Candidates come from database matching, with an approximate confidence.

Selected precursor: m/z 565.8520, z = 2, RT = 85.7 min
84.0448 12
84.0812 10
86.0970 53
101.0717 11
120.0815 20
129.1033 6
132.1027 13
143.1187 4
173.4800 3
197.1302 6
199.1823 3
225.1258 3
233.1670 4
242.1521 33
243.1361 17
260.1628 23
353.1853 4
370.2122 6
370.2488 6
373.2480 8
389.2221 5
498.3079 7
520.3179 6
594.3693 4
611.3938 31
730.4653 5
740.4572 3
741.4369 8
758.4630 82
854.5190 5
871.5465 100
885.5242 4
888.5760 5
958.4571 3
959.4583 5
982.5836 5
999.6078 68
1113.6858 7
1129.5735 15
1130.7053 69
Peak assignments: 132.1027 [y1] | 260.1628 [y2] | 373.2480 [y3] | 520.3179 [y4] | 370.2488 [b3] | 498.3079 [b4] | 611.3938 [b5] | 758.4630 [b6] | 871.5465 [b7] | 999.6078 [b8] | 242.1521 [y2-H2O] | 243.1361 [y2-NH3] | 594.3693 [b5-NH3] | 740.4572 [b6-H2O] | 741.4369 [b6-NH3] | 854.5190 [b7-NH3] | 982.5836 [b8-NH3] | 730.4653 [a6] | 1130.7053 [prec] | 370.2122 [int LQQ] | 389.2221 [int QLF] | 84.0448 [Q-NH3 immonium] | 84.0812 [K-NH3 immonium] | 86.0970 [L/I immonium] | 101.0717 [Q immonium] | 120.0815 [F immonium]
Candidate: KLQQLFIQL
Posterior probability: 99%
Modifications: none
Calculated mass: 1129.6859 Da
Precursor mass error: +3.1 ppm
Observed mass: 1129.689 Da

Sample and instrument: The origin of the sample is Homo sapiens. Experimental condition: run type: fraction series; strain: SK-N-MC expressing HLA-A*02:01; material: cells; health: Ewing sarcoma; treatment: untreated; extract: HLA class I peptides (bb7.2 immunoprecipitation); fraction: 6. Enzyme field: none; sample not digested. Measured on Orbitrap Fusion.